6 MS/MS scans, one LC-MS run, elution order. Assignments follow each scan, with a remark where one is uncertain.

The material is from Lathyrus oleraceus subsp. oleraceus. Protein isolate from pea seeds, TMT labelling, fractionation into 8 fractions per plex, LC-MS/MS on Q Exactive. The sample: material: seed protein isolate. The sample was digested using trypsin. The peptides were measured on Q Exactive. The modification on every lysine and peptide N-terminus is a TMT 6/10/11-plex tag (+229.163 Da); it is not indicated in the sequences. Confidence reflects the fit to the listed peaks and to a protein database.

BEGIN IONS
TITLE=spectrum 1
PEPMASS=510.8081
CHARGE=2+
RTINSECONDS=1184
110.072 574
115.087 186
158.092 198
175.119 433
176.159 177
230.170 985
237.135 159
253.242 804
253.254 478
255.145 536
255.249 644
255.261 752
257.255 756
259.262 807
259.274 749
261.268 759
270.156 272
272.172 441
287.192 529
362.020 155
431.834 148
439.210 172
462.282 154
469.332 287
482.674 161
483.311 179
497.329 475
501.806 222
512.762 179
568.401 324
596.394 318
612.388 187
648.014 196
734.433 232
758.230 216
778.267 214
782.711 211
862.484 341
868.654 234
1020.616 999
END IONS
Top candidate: unidentified
Measured neutral mass: 1019.602 Da

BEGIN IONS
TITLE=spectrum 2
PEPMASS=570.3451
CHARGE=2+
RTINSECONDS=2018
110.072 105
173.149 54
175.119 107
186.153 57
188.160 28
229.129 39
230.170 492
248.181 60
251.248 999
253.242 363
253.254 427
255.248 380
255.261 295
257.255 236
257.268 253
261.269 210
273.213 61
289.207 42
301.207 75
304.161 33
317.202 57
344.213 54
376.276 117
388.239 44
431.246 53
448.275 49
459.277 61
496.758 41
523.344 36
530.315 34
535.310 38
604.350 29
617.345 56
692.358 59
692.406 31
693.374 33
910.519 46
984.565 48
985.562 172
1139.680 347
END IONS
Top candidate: AFSTGAK
Confidence: 60%
Other contenders: n/a
Measured neutral mass: 1138.676 Da
Fragment ions:
- 230.17: intact tag
- 273.21: a1
- 301.21: b1
- 376.28: y1
- 448.28: b2
- 535.31: b3
- 692.41: y5
- 693.37: b5
- 1139.68: parent

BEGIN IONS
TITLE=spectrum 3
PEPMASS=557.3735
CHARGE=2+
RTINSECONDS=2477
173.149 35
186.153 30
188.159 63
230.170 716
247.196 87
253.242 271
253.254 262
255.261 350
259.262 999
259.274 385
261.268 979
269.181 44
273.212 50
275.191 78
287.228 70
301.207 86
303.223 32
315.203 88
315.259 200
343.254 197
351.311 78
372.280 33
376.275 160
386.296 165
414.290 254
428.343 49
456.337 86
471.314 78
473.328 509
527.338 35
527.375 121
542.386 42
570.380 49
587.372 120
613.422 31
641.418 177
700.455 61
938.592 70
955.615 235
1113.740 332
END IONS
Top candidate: AILGGPK
Confidence: 65%
Other contenders: n/a
Measured neutral mass: 1112.732 Da
Fragment ions:
- 230.17: intact tag
- 273.21: a1
- 301.21: b1
- 376.28: y1
- 386.30: a2
- 414.29: b2
- 473.33: y2
- 527.38: b3
- 587.37: y4
- 613.42: a5
- 641.42: b5
- 700.46: y5
- 1113.74: parent

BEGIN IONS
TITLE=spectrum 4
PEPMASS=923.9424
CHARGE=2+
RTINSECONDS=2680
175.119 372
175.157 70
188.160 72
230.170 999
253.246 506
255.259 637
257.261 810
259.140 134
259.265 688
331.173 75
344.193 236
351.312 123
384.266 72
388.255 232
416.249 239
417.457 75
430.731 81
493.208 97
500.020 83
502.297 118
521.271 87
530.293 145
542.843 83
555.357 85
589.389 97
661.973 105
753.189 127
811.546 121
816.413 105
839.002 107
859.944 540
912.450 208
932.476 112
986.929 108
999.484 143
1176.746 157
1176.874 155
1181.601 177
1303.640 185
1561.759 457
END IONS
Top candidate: unknown
Measured neutral mass: 1845.870 Da

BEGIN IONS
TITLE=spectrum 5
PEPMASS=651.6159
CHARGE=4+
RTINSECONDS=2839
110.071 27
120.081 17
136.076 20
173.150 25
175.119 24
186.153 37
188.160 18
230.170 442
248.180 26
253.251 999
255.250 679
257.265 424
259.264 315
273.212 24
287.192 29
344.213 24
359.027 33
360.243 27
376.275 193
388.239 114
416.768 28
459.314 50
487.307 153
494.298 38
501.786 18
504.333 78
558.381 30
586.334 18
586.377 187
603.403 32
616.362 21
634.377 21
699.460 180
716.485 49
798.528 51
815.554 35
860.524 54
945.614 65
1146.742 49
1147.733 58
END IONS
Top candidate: not identified
Measured neutral mass: 2602.434 Da
Several fragments fit a peptide of similar m/z: GTVVLVQK [z=2] - y1 376.28, b2 388.24, b3 487.31, y2 504.33, b4 586.38, y3 603.40, b5 699.46, y4 716.49, b6 798.53, y5 815.55

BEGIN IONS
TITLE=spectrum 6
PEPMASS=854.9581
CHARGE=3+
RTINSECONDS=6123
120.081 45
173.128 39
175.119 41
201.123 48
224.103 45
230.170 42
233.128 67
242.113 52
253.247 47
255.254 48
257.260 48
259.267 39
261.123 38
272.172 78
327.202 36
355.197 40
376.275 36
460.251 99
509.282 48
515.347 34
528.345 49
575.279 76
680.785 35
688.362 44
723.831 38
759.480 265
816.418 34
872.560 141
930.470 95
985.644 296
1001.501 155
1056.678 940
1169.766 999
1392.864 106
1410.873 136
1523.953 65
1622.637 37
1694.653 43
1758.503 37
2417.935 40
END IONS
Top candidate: unassigned
Measured neutral mass: 2561.852 Da